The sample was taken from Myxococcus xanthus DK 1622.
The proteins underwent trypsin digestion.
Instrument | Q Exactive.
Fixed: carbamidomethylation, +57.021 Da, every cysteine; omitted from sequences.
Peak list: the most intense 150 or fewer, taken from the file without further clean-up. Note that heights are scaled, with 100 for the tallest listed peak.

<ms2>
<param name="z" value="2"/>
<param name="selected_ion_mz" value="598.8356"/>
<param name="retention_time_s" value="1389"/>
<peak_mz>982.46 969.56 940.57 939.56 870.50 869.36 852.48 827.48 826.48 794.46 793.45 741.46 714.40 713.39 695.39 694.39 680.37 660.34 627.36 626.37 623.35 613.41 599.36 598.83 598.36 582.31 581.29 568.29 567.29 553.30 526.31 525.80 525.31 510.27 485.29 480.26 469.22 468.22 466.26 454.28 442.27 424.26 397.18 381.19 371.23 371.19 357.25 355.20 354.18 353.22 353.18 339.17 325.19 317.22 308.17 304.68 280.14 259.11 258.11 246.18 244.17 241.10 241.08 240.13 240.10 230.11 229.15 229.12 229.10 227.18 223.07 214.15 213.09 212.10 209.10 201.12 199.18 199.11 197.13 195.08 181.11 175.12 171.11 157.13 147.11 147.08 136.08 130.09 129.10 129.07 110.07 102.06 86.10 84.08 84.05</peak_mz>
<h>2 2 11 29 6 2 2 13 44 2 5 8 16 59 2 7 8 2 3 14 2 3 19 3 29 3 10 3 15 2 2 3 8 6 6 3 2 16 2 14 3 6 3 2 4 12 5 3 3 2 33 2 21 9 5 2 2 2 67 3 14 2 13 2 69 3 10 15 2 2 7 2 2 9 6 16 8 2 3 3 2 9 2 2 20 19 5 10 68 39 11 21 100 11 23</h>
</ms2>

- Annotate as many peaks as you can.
  147.11 → y1 +K
246.18 → y2 +V
317.22 → y3 +A
454.28 → y4 +H
525.31 → y5 +A
626.37 → y6 +T
713.39 → y7 +S
826.48 → y8 +L
939.56 → y9 +I
258.11 → b2 +EQ
371.19 → b3 +I
129.10 → y1-H2O
130.09 → y1-NH3
229.15 → y2-NH3
304.68 → y6-H2O²⁺
525.80 → y10-NH3²⁺
240.10 → b2-H2O
241.08 → b2-NH3
353.18 → b3-H2O
466.26 → b4-H2O
553.30 → b5-H2O
102.06 → a1
230.11 → a2
171.11 → int(AV)
181.11 → int(AH-CO)
199.18 → int(IL-CO)
201.12 → int(LS)
209.10 → int(AH)
227.18 → int(IL)
280.14 → int(AHA)
381.19 → int(TAHA)
397.18 → int(STAH)
442.27 → int(QILS)
84.05 → imm(E-H2O)
84.08 → imm(K-NH3)
86.10 → imm(L/I)
110.07 → imm(H)
241.10 → b2-H2O M+1
259.11 → b2 M+1
526.31 → y10-NH3²⁺ M+1
714.40 → y7 M+1
827.48 → y8 M+1
940.57 → y9 M+1

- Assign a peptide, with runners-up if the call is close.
  * EQILSTAHAVK - 99%

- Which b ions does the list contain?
  b2 and b3.

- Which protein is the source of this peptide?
  Phospho-2-dehydro-3-deoxyheptonate aldolase (aroF, Q1CZH7), residues 108 to 118.